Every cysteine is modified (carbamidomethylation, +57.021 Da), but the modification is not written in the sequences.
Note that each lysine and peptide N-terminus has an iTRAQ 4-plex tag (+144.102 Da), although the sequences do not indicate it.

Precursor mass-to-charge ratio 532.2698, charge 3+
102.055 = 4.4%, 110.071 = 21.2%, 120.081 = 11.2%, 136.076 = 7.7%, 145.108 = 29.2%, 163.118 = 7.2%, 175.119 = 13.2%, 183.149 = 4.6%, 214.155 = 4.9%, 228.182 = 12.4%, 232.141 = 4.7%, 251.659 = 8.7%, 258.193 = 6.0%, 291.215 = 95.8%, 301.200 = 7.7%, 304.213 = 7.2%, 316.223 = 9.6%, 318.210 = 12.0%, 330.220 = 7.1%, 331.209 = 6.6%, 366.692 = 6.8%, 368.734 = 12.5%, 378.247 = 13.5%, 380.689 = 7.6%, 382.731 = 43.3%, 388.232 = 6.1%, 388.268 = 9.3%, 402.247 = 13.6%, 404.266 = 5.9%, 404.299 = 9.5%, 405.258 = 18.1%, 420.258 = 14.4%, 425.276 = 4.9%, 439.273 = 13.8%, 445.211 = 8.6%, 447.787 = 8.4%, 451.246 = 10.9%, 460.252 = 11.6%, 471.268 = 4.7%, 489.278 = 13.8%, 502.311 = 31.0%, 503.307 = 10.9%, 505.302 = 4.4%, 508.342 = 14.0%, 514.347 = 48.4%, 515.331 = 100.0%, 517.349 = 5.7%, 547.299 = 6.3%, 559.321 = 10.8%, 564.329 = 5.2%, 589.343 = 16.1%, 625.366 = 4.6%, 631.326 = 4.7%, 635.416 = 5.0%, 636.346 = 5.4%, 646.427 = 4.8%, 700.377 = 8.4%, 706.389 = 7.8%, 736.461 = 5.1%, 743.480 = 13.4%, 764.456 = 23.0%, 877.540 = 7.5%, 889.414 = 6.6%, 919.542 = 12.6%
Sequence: RSENEEFVEVGR
Estimated confidence: highly likely, 90%
PTMs: only the fixed ones; Calculated monoisotopic mass: 1593.7869 Da; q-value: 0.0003; Protein match: cAMP-dependent protein kinase type I-alpha regulatory subunit (Prkar1a, Q9DBC7); Observed mass: 1593.788 Da; Order not shown by the fragments: R1-N4
Peak assignments: 145.108 -> cleaved tag; 175.119 -> y1; 460.252 -> y4; 120.081 -> imm F; 559.321 -> y5; 445.211 -> b6 2+; 706.389 -> y6; 380.689 -> b5 2+; 331.209 -> y3; 889.414 -> b6; 232.141 -> y2; 631.326 -> b4; 102.055 -> imm E

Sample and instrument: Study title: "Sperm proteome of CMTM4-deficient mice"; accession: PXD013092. Sample source (organism): Mus musculus. Digestion was done with trypsin. The mass spectrometer used for acquisition was Q Exactive.